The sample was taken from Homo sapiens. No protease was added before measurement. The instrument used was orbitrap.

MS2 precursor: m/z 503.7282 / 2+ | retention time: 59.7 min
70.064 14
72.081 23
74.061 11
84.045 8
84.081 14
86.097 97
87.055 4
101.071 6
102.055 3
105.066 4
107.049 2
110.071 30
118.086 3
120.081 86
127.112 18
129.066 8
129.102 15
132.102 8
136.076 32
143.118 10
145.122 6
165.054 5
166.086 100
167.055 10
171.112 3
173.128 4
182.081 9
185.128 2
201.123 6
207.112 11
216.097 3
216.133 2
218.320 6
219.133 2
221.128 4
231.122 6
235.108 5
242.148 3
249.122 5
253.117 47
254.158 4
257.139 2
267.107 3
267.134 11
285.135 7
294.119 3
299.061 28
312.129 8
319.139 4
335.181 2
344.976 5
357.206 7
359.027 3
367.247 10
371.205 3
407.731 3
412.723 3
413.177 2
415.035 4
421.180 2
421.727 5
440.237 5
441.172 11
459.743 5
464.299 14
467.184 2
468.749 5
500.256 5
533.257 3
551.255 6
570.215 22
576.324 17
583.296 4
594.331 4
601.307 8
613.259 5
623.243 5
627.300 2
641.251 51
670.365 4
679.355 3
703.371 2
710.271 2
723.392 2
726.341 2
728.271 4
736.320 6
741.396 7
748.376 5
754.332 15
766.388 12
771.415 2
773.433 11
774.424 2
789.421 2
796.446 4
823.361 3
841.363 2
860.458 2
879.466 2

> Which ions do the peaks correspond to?
166.09 = y1, 253.12 = y2, 312.13 = b3, 441.17 = b4, 570.22 = b5, 641.25 = b6, 754.33 = b7, 841.36 = b8, 421.18 = b8(2+), 235.11 = y2-H2O, 294.12 = b3-H2O, 623.24 = b6-H2O, 736.32 = b7-H2O, 823.36 = b8-H2O, 413.18 = a4, 613.26 = a6, 726.34 = a7, 173.13 = int LS-CO, 185.13 = int AL, 201.12 = int LS, 267.11 = int HE, 467.18 = int HEEA, 84.05 = imm(E-H2O), 86.10 = imm(L/I), 102.06 = imm(E), 110.07 = imm(H), 120.08 = imm(F)

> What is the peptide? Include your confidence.
SSHEEALSF (confidence 99%)